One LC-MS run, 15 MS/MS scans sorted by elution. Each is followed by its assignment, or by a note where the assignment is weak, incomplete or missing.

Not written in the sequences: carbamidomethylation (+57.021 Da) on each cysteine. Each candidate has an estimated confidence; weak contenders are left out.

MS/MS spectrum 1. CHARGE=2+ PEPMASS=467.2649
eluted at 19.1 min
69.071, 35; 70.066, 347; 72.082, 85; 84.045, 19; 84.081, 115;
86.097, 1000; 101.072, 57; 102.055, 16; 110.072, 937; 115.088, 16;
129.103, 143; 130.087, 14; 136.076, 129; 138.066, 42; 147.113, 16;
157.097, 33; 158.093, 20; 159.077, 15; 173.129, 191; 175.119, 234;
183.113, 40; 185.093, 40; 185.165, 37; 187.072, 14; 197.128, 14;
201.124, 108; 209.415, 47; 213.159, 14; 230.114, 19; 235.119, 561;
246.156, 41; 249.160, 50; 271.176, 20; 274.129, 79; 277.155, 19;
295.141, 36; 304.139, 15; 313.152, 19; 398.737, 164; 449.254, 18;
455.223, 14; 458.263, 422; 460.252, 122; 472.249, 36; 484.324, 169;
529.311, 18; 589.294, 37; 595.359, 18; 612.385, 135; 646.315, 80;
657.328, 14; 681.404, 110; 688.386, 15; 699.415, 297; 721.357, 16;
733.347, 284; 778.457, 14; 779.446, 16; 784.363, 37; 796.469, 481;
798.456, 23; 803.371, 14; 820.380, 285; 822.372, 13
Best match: HPSQPVIR
Posterior probability: 0.99
Marked peaks: 175.119 is y(1); 484.324 is y(4); 612.385 is y(5); 699.415 is y(6); 796.469 is y(7); 398.737 is y(7)++; 235.119 is b(2); 158.093 is y(1)-NH3; 271.176 is y(2)-NH3; 595.359 is y(5)-NH3; 681.404 is y(6)-H2O; 778.457 is y(7)-H2O; 779.446 is y(7)-NH3; 304.139 is b(3)-H2O; 458.263 is prec-H2O++; 157.097 is PS-CO internal; 185.093 is PS internal; 185.165 is VI-CO internal; 197.128 is PV internal; 213.159 is VI internal; 295.141 is PSQ-H2O internal; 313.152 is PSQ internal; 70.066 is imm P; 72.082 is imm V; 84.045 is imm Q-NH3; 86.097 is imm L/I; 101.072 is imm Q; 110.072 is imm H
Probably mixed in: ISSGEGVER, charge 2, m/z 467.24; its peaks: 201.124 is b(2); 460.252 is y(4); 589.294 is y(5); 646.315 is y(6); 733.347 is y(7); 820.380 is y(8)

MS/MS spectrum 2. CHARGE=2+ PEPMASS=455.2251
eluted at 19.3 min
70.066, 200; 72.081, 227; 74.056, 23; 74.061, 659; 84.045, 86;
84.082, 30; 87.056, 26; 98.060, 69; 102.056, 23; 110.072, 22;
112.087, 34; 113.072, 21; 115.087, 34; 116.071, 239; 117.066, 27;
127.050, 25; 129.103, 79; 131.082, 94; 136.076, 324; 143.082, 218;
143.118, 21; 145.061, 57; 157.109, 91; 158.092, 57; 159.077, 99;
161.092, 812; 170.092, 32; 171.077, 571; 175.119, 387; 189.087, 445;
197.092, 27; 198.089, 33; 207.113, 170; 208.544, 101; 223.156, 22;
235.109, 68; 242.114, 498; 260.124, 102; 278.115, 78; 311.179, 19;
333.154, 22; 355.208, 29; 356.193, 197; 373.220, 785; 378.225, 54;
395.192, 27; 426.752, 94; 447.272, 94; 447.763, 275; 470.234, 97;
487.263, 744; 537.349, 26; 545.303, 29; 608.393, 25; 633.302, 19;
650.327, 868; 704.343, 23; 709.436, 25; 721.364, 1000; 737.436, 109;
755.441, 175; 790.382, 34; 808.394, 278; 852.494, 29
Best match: TSAYNPTR
Posterior probability: 0.99
Marked peaks: 175.119 is y(1); 373.220 is y(3); 487.263 is y(4); 650.327 is y(5); 721.364 is y(6); 808.394 is y(7); 189.087 is b(2); 260.124 is b(3); 157.109 is y(1)-H2O; 158.092 is y(1)-NH3; 355.208 is y(3)-H2O; 356.193 is y(3)-NH3; 470.234 is y(4)-NH3; 633.302 is y(5)-NH3; 704.343 is y(6)-NH3; 790.382 is y(7)-H2O; 171.077 is b(2)-H2O; 242.114 is b(3)-H2O; 74.061 is a(1); 161.092 is a(2); 131.082 is SA-CO internal; 159.077 is SA internal; 207.113 is AY-CO internal; 235.109 is AY internal; 278.115 is YN internal; 70.066 is imm P; 87.056 is imm N; 112.087 is imm R-NH3; 136.076 is imm Y

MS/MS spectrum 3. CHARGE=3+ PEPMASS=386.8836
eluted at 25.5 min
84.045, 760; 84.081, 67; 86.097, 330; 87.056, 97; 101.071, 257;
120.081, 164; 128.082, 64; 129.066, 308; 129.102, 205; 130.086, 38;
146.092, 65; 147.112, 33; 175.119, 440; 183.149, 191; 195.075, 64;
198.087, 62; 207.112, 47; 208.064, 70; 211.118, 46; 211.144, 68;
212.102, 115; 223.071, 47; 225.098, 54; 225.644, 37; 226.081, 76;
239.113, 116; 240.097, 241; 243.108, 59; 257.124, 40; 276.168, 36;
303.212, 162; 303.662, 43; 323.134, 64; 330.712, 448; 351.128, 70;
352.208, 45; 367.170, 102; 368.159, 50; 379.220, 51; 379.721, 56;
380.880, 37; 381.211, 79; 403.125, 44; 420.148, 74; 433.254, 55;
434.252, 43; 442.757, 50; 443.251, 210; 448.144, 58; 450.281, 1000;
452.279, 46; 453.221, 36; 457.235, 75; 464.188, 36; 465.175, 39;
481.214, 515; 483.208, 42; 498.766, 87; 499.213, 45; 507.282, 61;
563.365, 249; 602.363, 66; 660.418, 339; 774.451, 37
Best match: QQQNPLFKR
Posterior probability: 0.99
Marked peaks: 175.119 is y(1); 303.212 is y(2); 450.281 is y(3); 225.644 is y(3)++; 563.365 is y(4); 660.418 is y(5); 330.712 is y(5)++; 257.124 is b(2); 433.254 is y(3)-NH3; 379.220 is y(6)-NH3++; 443.251 is y(7)-NH3++; 507.282 is y(8)-NH3++; 239.113 is b(2)-H2O; 240.097 is b(2)-NH3; 367.170 is b(3)-H2O; 368.159 is b(3)-NH3; 481.214 is b(4)-H2O; 101.071 is a(1); 380.880 is prec-H2O+++; 381.211 is prec-NH3+++; 183.149 is PL-CO internal; 211.144 is PL internal; 212.102 is NP internal; 243.108 is QN internal; 276.168 is FK internal; 84.045 is imm Q-NH3; 84.081 is imm K-NH3; 86.097 is imm L/I; 87.056 is imm N; 120.081 is imm F

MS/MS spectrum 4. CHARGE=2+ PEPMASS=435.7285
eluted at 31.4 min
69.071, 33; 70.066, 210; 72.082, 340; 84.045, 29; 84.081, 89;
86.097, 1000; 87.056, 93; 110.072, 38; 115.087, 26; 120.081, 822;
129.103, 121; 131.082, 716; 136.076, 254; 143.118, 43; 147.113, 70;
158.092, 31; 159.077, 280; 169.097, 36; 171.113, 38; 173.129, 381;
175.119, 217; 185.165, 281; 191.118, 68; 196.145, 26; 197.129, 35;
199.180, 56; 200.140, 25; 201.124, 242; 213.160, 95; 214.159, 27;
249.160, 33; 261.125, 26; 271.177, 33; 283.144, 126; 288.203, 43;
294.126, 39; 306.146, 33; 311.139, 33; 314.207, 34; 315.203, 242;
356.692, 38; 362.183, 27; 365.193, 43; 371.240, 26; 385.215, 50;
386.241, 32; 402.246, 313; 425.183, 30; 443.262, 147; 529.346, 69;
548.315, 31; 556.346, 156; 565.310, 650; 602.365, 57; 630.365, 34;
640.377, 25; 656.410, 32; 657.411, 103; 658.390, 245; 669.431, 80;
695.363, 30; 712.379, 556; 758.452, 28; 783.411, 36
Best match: SAFYNLR
Posterior probability: 0.99
Marked peaks: 175.119 is y(1); 288.203 is y(2); 402.246 is y(3); 565.310 is y(4); 712.379 is y(5); 356.692 is y(5)++; 783.411 is y(6); 159.077 is b(2); 306.146 is b(3); 158.092 is y(1)-NH3; 271.177 is y(2)-NH3; 131.082 is a(2); 283.144 is FY-CO internal; 311.139 is FY internal; 425.183 is FYN internal; 86.097 is imm L/I; 87.056 is imm N; 120.081 is imm F; 136.076 is imm Y
Probably mixed in: SLILGAPAK, charge 2, m/z 435.28; its peaks: 147.113 is y(1); 201.124 is b(2); 314.207 is b(3); 315.203 is y(3); 386.241 is y(4); 443.262 is y(5); 556.346 is y(6); 669.431 is y(7)

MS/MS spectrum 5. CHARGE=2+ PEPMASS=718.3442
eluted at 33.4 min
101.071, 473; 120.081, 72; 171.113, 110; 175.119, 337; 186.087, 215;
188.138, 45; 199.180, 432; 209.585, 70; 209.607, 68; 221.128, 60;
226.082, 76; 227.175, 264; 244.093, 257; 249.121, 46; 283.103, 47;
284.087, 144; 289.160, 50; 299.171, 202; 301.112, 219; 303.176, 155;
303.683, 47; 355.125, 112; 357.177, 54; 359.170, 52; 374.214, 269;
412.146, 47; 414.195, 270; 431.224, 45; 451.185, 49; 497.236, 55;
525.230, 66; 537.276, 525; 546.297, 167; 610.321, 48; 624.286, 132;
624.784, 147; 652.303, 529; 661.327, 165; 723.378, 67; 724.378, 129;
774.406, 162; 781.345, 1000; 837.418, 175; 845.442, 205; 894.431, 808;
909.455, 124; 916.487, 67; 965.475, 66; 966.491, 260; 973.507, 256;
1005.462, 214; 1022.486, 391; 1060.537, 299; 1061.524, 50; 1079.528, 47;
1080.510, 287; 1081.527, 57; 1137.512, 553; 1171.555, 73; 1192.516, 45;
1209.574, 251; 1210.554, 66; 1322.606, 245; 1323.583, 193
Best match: IGQDQLEDYAQR
Posterior probability: 0.99
Marked peaks: 175.119 is y(1); 303.176 is y(2); 374.214 is y(3); 537.276 is y(4); 652.303 is y(5); 781.345 is y(6); 894.431 is y(7); 1022.486 is y(8); 1137.512 is y(9); 1322.606 is y(11); 171.113 is b(2); 299.171 is b(3); 414.195 is b(4); 1005.462 is y(8)-NH3; 624.286 is y(10)-H2O++; 624.784 is y(10)-NH3++; 525.230 is b(5)-NH3; 186.087 is GQ internal; 244.093 is QD internal; 301.112 is GQD internal; 357.177 is DQL internal; 101.071 is imm Q

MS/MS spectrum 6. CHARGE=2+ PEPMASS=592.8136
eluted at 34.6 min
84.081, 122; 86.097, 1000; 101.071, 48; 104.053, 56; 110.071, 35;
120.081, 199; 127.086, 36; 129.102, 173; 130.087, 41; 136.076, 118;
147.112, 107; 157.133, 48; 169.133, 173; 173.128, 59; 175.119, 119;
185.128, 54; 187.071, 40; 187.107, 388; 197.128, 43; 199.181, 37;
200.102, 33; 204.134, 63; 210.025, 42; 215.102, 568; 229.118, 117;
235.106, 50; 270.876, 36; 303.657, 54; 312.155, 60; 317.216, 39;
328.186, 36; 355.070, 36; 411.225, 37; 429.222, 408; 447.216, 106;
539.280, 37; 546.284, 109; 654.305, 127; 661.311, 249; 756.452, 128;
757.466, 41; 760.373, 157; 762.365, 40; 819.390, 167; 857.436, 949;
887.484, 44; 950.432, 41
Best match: DVIPVDINDGK
Posterior probability: 0.99
Marked peaks: 147.112 is y(1); 204.134 is y(2); 546.284 is y(5); 661.311 is y(6); 760.373 is y(7); 857.436 is y(8); 429.222 is y(8)++; 215.102 is b(2); 328.186 is b(3); 129.102 is y(1)-H2O; 130.087 is y(1)-NH3; 187.107 is a(2); 169.133 is PV-CO internal; 197.128 is PV internal; 229.118 is DI internal; 312.155 is PVD internal; 539.280 is PVDIN internal; 654.305 is PVDIND internal; 84.081 is imm K-NH3; 86.097 is imm L/I

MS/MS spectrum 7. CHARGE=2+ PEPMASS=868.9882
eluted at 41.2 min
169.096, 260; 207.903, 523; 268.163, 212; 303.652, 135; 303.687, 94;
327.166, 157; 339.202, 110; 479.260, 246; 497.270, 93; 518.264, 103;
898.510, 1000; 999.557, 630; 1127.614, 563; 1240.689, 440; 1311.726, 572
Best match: GTPAVALQAPLTVSAGAGR
Posterior probability: 0.90
Marked peaks: 518.264 is y(6); 999.557 is y(11); 1127.614 is y(12); 1240.689 is y(13); 1311.726 is y(14); 327.166 is b(4); 497.270 is b(6); 479.260 is b(6)-H2O; 169.096 is PA internal; 268.163 is PAV internal; 339.202 is PAVA internal

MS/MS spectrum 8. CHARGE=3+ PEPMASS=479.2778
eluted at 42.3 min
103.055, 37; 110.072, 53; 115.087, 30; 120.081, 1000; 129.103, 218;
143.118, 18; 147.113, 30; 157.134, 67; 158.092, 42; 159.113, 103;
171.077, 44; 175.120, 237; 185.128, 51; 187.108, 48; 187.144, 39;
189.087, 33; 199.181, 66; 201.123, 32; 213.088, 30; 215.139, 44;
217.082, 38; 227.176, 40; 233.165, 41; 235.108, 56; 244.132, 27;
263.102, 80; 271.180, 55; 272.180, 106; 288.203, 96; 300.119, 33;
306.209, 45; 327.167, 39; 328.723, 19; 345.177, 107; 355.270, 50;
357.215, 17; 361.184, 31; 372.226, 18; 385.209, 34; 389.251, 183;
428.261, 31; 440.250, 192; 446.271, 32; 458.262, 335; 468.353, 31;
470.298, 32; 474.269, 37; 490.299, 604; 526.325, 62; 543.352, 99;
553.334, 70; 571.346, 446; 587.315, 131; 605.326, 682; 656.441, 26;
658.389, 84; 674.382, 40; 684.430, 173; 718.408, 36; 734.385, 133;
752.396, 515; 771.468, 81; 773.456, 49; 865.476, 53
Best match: TDKLIIFDTTLR
Posterior probability: 0.99
Marked peaks: 175.120 is y(1); 288.203 is y(2); 389.251 is y(3); 490.299 is y(4); 605.326 is y(5); 752.396 is y(6); 865.476 is y(7); 217.082 is b(2); 345.177 is b(3); 458.262 is b(4); 571.346 is b(5); 684.430 is b(6); 158.092 is y(1)-NH3; 271.180 is y(2)-NH3; 372.226 is y(3)-NH3; 587.315 is y(5)-H2O; 734.385 is y(6)-H2O; 327.167 is b(3)-H2O; 440.250 is b(4)-H2O; 553.334 is b(5)-H2O; 189.087 is a(2); 543.352 is a(5); 718.408 is prec++; 187.144 is TL-CO internal; 199.181 is LI-CO internal; 215.139 is TL internal; 227.176 is LI internal; 235.108 is FD-CO internal; 244.132 is DK internal; 263.102 is FD internal; 355.270 is KLI internal; 357.215 is DKL internal; 468.353 is KLII internal; 470.298 is DKLI internal; 120.081 is imm F

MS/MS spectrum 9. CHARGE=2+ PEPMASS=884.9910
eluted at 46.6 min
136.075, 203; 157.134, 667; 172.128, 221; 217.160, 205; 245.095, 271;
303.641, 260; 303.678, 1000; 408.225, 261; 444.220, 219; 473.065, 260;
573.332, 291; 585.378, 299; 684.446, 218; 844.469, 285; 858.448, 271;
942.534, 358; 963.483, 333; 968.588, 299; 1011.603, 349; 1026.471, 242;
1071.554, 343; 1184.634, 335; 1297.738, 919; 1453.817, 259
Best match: M(ox)PAGVLLEQLQAAGVQK
Posterior probability: 0.90
Marked peaks: 573.332 is y(6); 942.534 is y(9); 1297.738 is y(12); 1453.817 is y(14); 245.095 is b(2); 408.225 is b(5)-CH4SO

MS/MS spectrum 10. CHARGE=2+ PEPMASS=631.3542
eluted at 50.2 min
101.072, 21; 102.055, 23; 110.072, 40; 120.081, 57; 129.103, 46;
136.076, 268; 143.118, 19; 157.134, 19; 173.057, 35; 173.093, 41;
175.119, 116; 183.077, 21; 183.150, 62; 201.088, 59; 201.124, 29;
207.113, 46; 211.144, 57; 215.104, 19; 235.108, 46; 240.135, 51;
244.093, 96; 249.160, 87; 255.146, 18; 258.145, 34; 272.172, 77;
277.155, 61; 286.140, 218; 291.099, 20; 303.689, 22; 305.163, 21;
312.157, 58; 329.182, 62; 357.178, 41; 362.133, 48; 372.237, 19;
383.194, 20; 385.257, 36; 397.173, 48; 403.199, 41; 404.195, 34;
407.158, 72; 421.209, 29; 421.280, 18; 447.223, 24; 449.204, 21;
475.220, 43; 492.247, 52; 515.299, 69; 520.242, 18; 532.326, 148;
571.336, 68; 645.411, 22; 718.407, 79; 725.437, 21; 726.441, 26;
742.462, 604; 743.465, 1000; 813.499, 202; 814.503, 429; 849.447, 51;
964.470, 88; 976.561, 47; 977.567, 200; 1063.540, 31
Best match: GDLYAPLPLFR
Posterior probability: 0.99
Marked peaks: 175.119 is y(1); 532.326 is y(4); 645.411 is y(5); 742.462 is y(6); 813.499 is y(7); 976.561 is y(8); 173.057 is b(2); 286.140 is b(3); 449.204 is b(4); 520.242 is b(5); 305.163 is y(2)-NH3; 515.299 is y(4)-NH3; 725.437 is y(6)-NH3; 258.145 is a(3); 421.209 is a(4); 492.247 is a(5); 421.280 is PLPL internal; 120.081 is imm F; 136.076 is imm Y

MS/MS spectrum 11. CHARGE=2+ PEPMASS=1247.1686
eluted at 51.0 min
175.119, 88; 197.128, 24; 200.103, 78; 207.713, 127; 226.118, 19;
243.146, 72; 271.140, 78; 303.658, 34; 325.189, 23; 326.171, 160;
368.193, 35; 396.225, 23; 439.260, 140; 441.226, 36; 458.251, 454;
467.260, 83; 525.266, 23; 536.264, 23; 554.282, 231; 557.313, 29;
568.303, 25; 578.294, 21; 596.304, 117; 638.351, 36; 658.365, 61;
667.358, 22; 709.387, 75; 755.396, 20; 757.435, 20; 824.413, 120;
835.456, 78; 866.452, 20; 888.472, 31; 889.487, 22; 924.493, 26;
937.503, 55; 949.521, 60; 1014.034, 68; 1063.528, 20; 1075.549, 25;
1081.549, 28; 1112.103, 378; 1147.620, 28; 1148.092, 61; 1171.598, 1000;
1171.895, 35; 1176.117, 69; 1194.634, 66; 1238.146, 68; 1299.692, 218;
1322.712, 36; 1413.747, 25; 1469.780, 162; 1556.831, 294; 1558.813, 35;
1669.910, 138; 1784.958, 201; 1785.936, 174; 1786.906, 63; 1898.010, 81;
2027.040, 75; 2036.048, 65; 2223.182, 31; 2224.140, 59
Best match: AAGAPVEVDIGALKPGEM(ox)LTVPWR
Posterior probability: 0.90
Marked peaks: 175.119 is y(1); 458.251 is y(3); 557.313 is y(4); 658.365 is y(5); 1898.010 is y(17); 949.521 is y(17)++; 2027.040 is y(18); 1014.034 is y(18)++; 2223.182 is y(20); 1112.103 is y(20)++; 1147.620 is y(21)++; 1176.117 is y(22)++; 200.103 is b(3); 271.140 is b(4); 368.193 is b(5); 467.260 is b(6); 596.304 is b(7); 2036.048 is b(21); 441.226 is y(3)-NH3; 578.294 is b(7)-H2O; 638.351 is b(14)-NH3++; 1558.813 is b(17)-NH3; 243.146 is a(4); 1238.146 is prec-H2O++; 226.118 is GAP internal; 325.189 is GAPV internal; 326.171 is PVE internal

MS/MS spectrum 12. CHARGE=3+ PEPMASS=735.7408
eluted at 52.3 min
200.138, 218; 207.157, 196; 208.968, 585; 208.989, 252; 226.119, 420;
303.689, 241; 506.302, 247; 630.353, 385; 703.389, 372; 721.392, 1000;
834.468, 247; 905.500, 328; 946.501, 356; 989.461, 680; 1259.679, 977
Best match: IHALAGSAPQPGTVAFALDQLK
Posterior probability: 0.60
Marked peaks: 834.468 is y(7); 905.500 is y(8); 1259.679 is y(12); 630.353 is y(12)++; 506.302 is b(5); 721.392 is b(8); 946.501 is b(10); 703.389 is b(8)-H2O

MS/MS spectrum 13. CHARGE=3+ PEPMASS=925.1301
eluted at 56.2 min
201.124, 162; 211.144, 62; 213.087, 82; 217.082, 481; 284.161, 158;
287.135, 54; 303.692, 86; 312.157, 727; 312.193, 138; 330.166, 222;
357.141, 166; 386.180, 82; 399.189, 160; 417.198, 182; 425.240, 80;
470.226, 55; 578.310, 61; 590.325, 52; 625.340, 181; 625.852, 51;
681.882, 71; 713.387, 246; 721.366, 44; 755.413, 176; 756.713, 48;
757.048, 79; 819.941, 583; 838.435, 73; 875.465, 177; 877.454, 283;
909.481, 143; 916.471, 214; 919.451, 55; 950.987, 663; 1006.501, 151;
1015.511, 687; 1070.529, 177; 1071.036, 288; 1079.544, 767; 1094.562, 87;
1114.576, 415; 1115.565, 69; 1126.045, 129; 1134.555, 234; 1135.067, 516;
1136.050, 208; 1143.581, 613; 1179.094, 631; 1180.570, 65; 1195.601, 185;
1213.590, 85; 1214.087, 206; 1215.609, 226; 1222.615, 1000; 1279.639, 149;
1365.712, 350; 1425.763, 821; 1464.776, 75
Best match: TDISAQQEFDEFLARFPSIGAQFR
Posterior probability: 0.99
Marked peaks: 578.310 is y(5); 875.465 is y(8); 625.340 is y(11)++; 681.882 is y(12)++; 755.413 is y(13)++; 819.941 is y(14)++; 877.454 is y(15)++; 950.987 is y(16)++; 1015.511 is y(17)++; 1079.544 is y(18)++; 1143.581 is y(19)++; 1179.094 is y(20)++; 1222.615 is y(21)++; 217.082 is b(2); 330.166 is b(3); 417.198 is b(4); 1006.501 is y(17)-H2O++; 1070.529 is y(18)-H2O++; 1071.036 is y(18)-NH3++; 1134.555 is y(19)-H2O++; 1135.067 is y(19)-NH3++; 1213.590 is y(21)-H2O++; 1214.087 is y(21)-NH3++; 312.157 is b(3)-H2O; 399.189 is b(4)-H2O; 470.226 is b(5)-H2O; 919.451 is prec-NH3+++; 201.124 is IS internal; 287.135 is SAQ internal

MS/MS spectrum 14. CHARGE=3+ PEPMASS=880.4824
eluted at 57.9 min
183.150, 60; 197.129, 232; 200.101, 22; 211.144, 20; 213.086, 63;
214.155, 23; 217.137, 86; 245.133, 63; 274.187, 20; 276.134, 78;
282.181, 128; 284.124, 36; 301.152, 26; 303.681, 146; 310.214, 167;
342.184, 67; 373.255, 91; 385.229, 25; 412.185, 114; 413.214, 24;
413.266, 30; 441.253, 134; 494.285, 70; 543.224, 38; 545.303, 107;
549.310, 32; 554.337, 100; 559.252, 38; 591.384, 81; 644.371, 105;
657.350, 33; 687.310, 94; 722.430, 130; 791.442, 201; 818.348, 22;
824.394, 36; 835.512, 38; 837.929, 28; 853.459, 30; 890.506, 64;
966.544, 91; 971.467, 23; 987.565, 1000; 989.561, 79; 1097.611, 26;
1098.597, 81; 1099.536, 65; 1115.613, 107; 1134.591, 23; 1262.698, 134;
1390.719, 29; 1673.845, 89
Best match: TVPVLPLAM(ox)PDARFQPVFVGDVVR
Posterior probability: 0.90
Marked peaks: 274.187 is y(2); 373.255 is y(3); 545.303 is y(5); 644.371 is y(6); 791.442 is y(7); 890.506 is y(8); 987.565 is y(9); 494.285 is y(9)++; 1115.613 is y(10); 1262.698 is y(11); 1097.611 is y(10)-H2O; 1098.597 is y(10)-NH3; 549.310 is y(10)-H2O++; 183.150 is LP-CO internal; 197.129 is VP internal; 211.144 is LP internal; 213.086 is PD internal; 276.134 is FQ internal; 282.181 is PLA internal; 284.124 is PDA internal; 310.214 is PVL internal; 591.384 is PVLPLA internal

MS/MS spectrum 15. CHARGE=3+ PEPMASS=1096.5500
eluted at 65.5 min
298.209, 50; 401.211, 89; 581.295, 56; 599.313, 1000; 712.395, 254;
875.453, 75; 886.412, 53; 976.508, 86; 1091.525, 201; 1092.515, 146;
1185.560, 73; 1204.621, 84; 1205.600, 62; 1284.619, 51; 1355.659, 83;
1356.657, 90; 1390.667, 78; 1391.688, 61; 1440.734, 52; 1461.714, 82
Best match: LALEGDTGELGEVAIMNLADALDTYIPTPER
Posterior probability: 0.90
Marked peaks: 401.211 is y(3); 712.395 is y(6); 875.453 is y(7); 976.508 is y(8); 1091.525 is y(9); 1204.621 is y(10); 1390.667 is y(12); 1461.714 is y(13); 298.209 is b(3); 599.313 is b(6); 886.412 is b(9); 1185.560 is b(12); 1284.619 is b(13); 1355.659 is b(14); 581.295 is b(6)-H2O; 1356.657 is b(14) 13C

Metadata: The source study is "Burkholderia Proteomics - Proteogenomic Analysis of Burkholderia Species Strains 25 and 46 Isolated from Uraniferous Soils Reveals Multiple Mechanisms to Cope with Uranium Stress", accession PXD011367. Material from Burkholderia sp. H5.7(2011) was analysed. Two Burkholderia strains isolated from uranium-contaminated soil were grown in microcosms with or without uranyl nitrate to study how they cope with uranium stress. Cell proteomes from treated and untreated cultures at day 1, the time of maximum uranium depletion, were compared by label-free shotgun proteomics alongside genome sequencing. Experimental condition: strain: SRS-46; genome: SAMN08567954; material: cells; treatment: untreated (no uranium); dose: 0 µM uranium; time: 1 day; medium: 4 M medium with 0.04% yeast extract. Digestion of the proteins employed trypsin. MS used: Q Exactive.